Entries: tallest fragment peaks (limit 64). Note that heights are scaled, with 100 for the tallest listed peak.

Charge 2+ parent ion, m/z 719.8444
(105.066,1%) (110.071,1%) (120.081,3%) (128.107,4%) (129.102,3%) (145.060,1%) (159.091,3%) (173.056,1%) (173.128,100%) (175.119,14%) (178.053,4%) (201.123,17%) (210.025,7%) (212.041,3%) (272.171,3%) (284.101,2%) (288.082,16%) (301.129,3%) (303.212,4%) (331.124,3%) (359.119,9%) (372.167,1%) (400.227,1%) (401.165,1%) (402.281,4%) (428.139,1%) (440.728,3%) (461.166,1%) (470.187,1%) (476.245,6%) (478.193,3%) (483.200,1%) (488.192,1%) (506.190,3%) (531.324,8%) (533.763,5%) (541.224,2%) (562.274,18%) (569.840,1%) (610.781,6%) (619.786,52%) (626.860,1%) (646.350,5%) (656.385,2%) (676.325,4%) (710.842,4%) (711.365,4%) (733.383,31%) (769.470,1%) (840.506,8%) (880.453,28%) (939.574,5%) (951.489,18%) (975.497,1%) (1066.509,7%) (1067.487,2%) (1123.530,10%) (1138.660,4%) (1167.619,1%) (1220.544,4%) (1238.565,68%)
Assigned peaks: y1 = 175.119, y2 = 303.212, y3 = 402.281, y4 = 531.324, y5 = 646.350, y6 = 733.383, y7 = 880.453, y7²⁺ = 440.728, y8 = 951.489, y8²⁺ = 476.245, y9 = 1066.509, y9²⁺ = 533.763, y10 = 1123.530, y10²⁺ = 562.274, y11 = 1238.565, y11²⁺ = 619.786, y12²⁺ = 676.325, b2 = 201.123, b5 = 488.192, y11-H2O = 1220.544, y11-H2O²⁺ = 610.781, b5-H2O = 470.187, b6-H2O = 541.224, a2 = 173.128, precursor-H2O²⁺ = 710.842, int(N(deam)G-CO) = 145.060, int(N(deam)G) = 173.056, int(N(deam)GD) = 288.082, int(N(deam)GDA) = 359.119, int(IN(deam)GD) = 401.165, imm F = 120.081
Peptide: SIN(deam)GDAFSDEVKR [99%]
Theoretical neutral mass: 1437.6736 Da
Precursor error: +0.5 ppm
Matched intensity: 85%
Backbone bonds with an ion: 12 of 12
Protein match: Enoyl-[acyl-carrier-protein] reductase [NADH] (fabV, Q9HZP8)
Order not shown by the fragments: none

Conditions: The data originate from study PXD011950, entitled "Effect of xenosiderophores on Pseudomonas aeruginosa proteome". The sample originates from Pseudomonas aeruginosa PAO1. Conditions of this sample: strain: PAO1; material: cell lysate; medium: iron-starvation medium. Enzyme used for proteolysis: trypsin. Measurements were performed with Q Exactive as the instrument.